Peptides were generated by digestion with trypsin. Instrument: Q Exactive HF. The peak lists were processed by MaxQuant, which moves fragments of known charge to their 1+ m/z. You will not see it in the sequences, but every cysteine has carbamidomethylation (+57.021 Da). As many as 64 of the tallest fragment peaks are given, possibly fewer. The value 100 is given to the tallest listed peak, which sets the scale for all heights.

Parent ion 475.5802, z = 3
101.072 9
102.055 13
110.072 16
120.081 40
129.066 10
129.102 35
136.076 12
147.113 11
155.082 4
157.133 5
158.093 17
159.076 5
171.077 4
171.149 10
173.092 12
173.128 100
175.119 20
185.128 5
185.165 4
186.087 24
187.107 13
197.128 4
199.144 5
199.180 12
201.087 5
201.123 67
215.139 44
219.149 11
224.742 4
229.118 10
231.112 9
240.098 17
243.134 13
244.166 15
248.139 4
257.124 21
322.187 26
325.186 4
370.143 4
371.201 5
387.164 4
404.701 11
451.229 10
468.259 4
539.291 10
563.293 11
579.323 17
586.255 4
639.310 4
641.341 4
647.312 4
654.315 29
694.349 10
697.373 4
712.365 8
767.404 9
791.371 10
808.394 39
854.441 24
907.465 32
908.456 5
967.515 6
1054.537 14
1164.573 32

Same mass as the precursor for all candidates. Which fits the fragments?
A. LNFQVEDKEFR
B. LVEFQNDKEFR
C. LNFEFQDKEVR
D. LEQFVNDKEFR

LEQFVNDKEFR, candidate D. Counting the matched b and y ions gives 5 for A, 7 for B, 1 for C and 10 for D.

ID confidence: highly likely
Labelled peaks:
mz,ion
175.119,y1
322.187,y2
451.229,y3
579.323,y4
694.349,y5
808.394,y6
404.701,y6^2
907.465,y7
1054.537,y8
243.134,b2
158.093,y1-NH3
791.371,y6-NH3
1164.573,y9-H2O
647.312,y10-H2O^2
215.139,a2
101.072,Imm-Q
102.055,Imm-E
120.081,Imm-F